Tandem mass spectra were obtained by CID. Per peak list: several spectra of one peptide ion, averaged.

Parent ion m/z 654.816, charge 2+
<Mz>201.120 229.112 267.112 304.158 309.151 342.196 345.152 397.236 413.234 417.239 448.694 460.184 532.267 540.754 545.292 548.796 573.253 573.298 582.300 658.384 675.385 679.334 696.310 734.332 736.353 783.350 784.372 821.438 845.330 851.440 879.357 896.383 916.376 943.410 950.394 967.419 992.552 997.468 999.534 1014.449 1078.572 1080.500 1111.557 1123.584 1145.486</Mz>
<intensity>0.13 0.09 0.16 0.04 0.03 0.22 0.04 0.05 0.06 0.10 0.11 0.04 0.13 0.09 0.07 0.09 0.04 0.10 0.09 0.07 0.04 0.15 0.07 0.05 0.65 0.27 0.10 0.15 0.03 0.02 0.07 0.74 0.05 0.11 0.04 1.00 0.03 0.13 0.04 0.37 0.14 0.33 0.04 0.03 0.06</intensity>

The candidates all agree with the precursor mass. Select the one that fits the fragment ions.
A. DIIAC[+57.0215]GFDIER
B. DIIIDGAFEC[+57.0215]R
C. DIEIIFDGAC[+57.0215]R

A

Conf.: high
Marked peaks:
ion	m/z
y2	304.158
y3	417.239
y4	532.267
y5	679.334
y6	736.353
y7	896.383
y7++	448.694
y8	967.419
y9	1080.500
y9++	540.754
b2	229.112
b3	342.196
b4	413.234
y7-NH3	879.357
y8-NH3	950.394
a2	201.120
internal IAC[+57.0215]	345.152